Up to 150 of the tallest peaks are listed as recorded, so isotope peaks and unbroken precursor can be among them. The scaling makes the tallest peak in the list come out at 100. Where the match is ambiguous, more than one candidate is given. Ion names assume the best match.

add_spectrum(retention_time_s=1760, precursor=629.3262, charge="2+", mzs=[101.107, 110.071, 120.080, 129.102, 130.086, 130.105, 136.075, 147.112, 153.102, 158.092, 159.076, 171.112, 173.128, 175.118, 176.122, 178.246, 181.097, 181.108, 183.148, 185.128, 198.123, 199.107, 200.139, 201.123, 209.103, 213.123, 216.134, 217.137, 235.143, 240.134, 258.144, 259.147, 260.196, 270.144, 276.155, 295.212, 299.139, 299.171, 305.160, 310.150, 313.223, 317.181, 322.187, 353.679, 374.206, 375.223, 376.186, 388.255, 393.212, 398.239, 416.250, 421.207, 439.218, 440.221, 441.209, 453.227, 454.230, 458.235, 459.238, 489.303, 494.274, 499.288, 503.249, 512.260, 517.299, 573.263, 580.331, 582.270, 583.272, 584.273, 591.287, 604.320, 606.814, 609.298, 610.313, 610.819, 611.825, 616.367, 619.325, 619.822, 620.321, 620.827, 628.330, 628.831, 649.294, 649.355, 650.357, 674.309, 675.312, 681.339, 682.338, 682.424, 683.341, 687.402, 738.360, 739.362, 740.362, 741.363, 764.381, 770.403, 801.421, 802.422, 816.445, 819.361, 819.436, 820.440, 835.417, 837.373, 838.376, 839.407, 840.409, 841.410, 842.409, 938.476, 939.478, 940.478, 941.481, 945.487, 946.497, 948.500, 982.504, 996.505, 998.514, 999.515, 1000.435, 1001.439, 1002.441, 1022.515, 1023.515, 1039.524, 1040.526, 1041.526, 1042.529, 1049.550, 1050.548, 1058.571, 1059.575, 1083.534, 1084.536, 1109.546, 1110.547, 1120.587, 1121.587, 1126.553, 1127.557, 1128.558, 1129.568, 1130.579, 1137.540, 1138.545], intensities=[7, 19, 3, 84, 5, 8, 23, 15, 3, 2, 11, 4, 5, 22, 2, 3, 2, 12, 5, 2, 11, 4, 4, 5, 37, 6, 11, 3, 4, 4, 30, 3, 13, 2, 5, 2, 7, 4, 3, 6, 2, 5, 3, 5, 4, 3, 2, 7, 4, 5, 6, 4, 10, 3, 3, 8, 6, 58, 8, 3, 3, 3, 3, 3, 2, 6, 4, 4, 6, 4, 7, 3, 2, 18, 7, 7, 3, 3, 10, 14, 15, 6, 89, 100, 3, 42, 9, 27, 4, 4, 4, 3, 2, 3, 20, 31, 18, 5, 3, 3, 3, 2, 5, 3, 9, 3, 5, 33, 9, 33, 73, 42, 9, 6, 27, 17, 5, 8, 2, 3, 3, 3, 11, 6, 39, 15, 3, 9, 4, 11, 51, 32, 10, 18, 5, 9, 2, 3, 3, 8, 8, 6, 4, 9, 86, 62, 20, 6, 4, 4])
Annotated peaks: 147.112 y1, 276.155 y2, 439.218 y3, 649.355 y5, 764.381 y6, 835.417 y7, 948.500 y8, 1049.550 y9, 1120.587 y10, 209.103 b2, 310.150 b3, 494.274 b5, 609.298 b6, 353.679 b7++, 819.436 b8, 982.504 b9, 129.102 y1-H2O, 130.086 y1-NH3, 258.144 y2-H2O, 421.207 y3-H2O, 591.287 b6-H2O, 801.421 b8-H2O, 181.108 a2, 620.321 precursor-H2O++, 374.206 int(PLY), 503.249 int(PLYE), 101.107 Imm-K, 110.071 Imm-H, 136.075 Imm-Y, 130.105 y1-H2O 13C, 259.147 y2-H2O 13C, 440.221 y3 13C, 620.827 precursor-H2O++ 13C, 650.357 y5 13C, 802.422 b8-H2O 13C, 820.440 b8 13C, 1050.548 y9 13C, 1121.587 y10 13C
Candidate peptides:
  HATLADPLYEK, probability 99%
Modifications: none
Molecular formula: C57H88N14O18
Calculated monoisotopic mass: 1256.6401 Da
Matched intensity: 25%
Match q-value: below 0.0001
Precursor neutral mass: 1256.638 Da
Another precursor seems to contribute: KSTVTGVEMFR, 2+, precursor 627.83. Ions: 175.118 y1, 216.134 b2, 317.181 b3, 322.187 y2, 416.250 b4, 453.227 y3, 517.299 b5, 582.270 y4, 681.339 y5, 738.360 y6, 839.407 y7, 938.476 y8, 1039.524 y9, 1126.553 y10

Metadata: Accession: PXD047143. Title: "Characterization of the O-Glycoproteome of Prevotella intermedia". The biological material was derived from Prevotella intermedia ATCC 25611 = DSM 20706. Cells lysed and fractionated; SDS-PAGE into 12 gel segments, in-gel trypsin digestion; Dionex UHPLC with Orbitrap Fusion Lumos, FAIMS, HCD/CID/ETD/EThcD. Proteolysis: trypsin. Mass spectrometer: Orbitrap Fusion Lumos.